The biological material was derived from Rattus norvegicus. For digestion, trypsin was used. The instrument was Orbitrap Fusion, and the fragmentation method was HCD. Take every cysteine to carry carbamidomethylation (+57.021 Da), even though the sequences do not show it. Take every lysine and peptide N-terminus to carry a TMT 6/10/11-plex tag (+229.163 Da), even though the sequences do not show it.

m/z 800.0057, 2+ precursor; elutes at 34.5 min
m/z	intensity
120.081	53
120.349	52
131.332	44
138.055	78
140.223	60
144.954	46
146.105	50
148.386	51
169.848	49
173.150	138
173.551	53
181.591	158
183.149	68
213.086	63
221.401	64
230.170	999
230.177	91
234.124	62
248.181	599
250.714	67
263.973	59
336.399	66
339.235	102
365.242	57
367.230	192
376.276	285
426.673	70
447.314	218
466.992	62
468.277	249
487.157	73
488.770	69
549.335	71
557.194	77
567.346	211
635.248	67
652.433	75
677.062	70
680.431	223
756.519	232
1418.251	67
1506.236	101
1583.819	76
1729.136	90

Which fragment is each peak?
376.276 y1 +K, 447.314 y2 +A, 756.519 y5 +PLV, 367.230 b1 +H, 468.277 b2 +T, 567.346 b3 +V, 680.431 b4 +L, 549.335 b3-H2O, 339.235 a1, 652.433 a4, 230.170 cleaved tag

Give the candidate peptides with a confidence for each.
HTVLYPLVAK
Match probability: 99%
Close rivals: nothing close

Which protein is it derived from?
AH receptor-interacting protein (Aip, Q5FWY5), residues 94 to 103.